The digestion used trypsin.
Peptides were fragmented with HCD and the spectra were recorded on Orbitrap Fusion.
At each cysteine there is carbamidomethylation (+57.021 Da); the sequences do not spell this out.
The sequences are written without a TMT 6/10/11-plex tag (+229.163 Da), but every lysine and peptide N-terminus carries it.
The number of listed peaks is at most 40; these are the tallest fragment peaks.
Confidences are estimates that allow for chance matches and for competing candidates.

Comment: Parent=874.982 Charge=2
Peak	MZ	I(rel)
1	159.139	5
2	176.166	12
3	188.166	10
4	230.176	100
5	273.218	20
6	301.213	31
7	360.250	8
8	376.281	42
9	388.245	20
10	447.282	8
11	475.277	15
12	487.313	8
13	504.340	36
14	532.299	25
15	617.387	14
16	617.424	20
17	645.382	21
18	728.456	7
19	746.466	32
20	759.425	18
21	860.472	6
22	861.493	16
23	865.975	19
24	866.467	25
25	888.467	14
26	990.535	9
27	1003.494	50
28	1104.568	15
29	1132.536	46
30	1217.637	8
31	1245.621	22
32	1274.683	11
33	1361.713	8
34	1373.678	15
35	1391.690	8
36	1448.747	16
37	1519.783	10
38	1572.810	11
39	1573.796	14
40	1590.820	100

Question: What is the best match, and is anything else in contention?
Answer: ASSGLNEDEIQK - 99%

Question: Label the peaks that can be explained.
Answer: a1 (273.218), b1 (301.213), a2 (360.250), y1 (376.281), b2 (388.245), a3 (447.282), b3 (475.277), y2-NH3 (487.313), y2 (504.340), b4 (532.299), a5 (617.387), y3 (617.424), b5 (645.382), y4-H2O (728.456), y4 (746.466), b6 (759.425), a7 (860.472), y5 (861.493), precursor-H2O²⁺ (865.975), precursor-NH3²⁺ (866.467), b7 (888.467), y6 (990.535), b8 (1003.494), y7 (1104.568), b9 (1132.536), b10 (1245.621), y9 (1274.683), y10 (1361.713), b11 (1373.678), y11 (1448.747)

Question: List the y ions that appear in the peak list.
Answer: y1, y2, y3, y4, y5, y6, y7, y9, y10 and y11.

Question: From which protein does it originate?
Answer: Chaperone protein DnaK (dnaK, P0A6Z0), residues 503 to 514.

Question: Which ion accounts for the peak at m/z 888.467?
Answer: Assignment for m/z 888.467: b7, i.e. the first 7 residues (ASSGLNE), charge 1+.